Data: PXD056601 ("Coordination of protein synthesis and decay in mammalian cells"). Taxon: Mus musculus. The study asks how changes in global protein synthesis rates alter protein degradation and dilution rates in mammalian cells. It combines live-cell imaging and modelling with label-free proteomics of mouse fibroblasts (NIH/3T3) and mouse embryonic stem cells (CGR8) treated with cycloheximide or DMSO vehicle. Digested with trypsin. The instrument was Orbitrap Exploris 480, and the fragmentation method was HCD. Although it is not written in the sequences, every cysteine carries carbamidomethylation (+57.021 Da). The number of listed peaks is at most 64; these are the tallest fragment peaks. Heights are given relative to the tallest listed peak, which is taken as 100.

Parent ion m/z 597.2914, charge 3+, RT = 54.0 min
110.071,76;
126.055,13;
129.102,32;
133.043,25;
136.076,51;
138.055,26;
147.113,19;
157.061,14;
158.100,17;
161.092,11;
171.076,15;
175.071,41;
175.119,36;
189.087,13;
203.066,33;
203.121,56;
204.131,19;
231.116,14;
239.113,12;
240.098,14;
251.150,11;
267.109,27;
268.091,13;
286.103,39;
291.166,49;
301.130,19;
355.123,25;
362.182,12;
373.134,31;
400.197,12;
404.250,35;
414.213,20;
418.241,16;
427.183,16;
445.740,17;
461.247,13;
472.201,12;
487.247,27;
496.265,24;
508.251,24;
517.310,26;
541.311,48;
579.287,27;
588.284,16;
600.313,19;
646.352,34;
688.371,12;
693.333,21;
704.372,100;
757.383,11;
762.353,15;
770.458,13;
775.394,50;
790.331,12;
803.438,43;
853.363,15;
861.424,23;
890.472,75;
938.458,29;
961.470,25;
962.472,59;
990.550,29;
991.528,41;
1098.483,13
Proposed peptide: HELQANCYEKVKDR (0.98)
Formula: C75H120N24O25S | Error: -3.0 ppm | Share of listed intensity explained: 22% | Bond coverage: 8 of 13 | Precursor neutral mass: 1788.852 Da | Residues the ladder does not order: H1-E2, L3-Q4, Y8-K10, K12-D13
Ion assignments: imm H 110.071 | imm C(cam) 133.043 | imm Y 136.076 | y1+ 175.119 | a2+ 239.113 | b2+ 267.109 | b3-H2O+ 362.182 | y3+ 418.241 | b7++ 427.183 | b4+ 508.251 | y4+ 517.310 | b5+ 579.287 | b6+ 693.333 | b7+ 853.363